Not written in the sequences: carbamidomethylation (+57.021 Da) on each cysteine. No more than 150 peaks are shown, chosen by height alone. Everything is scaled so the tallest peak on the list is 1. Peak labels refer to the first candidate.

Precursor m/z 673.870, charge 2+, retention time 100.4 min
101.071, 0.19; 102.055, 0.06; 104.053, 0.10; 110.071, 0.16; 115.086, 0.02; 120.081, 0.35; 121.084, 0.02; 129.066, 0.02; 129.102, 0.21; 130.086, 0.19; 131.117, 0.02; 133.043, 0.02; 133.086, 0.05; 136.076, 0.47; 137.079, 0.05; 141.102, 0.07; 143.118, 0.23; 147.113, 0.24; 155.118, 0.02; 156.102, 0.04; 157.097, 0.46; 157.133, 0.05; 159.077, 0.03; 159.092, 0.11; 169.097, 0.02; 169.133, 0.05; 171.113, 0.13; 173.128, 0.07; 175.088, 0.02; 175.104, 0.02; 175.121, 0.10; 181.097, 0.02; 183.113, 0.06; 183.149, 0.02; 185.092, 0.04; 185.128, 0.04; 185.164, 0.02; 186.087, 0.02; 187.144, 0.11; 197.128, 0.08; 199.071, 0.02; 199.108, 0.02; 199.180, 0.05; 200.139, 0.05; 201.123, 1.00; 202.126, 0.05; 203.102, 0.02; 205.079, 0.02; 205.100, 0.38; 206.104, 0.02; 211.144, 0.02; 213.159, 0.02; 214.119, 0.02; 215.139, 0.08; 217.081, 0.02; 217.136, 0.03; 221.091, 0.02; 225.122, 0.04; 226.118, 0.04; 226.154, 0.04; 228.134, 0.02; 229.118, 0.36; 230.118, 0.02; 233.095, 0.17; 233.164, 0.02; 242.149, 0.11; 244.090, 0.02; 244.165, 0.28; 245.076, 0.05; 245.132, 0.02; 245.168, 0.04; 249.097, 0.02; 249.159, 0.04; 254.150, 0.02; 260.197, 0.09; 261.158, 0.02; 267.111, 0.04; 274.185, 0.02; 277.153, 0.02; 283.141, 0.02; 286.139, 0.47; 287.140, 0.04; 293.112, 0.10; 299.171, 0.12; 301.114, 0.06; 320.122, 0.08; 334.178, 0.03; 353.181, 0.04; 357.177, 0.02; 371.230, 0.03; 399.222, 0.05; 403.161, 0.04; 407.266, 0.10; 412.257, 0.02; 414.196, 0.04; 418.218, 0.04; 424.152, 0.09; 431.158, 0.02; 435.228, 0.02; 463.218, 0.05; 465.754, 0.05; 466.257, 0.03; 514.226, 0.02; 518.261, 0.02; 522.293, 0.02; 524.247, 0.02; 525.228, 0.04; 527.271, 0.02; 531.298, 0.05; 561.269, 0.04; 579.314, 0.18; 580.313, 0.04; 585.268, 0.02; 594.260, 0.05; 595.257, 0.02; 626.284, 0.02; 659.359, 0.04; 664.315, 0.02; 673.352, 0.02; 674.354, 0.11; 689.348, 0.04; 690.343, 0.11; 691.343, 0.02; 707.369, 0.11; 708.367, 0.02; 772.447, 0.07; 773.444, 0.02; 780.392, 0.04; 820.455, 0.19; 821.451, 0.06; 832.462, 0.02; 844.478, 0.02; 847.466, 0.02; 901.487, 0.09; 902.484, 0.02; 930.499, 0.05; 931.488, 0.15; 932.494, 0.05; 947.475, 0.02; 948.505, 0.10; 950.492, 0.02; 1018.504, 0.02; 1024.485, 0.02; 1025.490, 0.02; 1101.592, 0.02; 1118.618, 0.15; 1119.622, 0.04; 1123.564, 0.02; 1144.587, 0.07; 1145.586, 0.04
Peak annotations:
ion	m/z
imm. Q	101.071
imm. F	120.081
imm. F 13C	121.084
y1-H2O	129.102
y1-NH3	130.086
int IG-CO	143.118
y1	147.113
int IG	171.113
int QG	186.087
a2	201.123
a2 13C	202.126
b2	229.118
int FL-CO	233.164
int LQ	242.149
y2	260.197
int FL	261.158
b3	286.139
b3 13C	287.140
int GLQ	299.171
int QGD	301.114
int GDF	320.122
a4	371.230
b4	399.222
y3	407.266
int IGLQ	412.257
int LQGD	414.196
y8-H2O(2+)	465.754
y8-H2O(2+) 13C	466.257
y4	522.293
y9(2+)	531.298
y5	579.314
y5 13C	580.313
y6-NH3	690.343
y6-NH3 13C	691.343
y6	707.369
y6 13C	708.367
y7	820.455
y7 13C	821.451
y8-H2O	930.499
y8-NH3	931.488
y8-NH3 13C	932.494
y8	948.505
y10-NH3	1101.592
y10	1118.618
y10 13C	1119.622
Putative IDs:
#1 DIGLQLQGDFLK: confident
Share of listed intensity explained: 51%
Stretches of unproven order: D1-I2

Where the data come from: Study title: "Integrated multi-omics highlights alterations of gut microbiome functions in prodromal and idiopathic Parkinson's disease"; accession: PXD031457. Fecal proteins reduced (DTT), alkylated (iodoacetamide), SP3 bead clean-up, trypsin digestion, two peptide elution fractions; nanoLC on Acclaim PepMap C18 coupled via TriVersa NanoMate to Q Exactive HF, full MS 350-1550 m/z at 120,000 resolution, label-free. Sample details: organism: human gut metagenome; material: feces. Digestion: trypsin. The measurements were made on Q Exactive HF.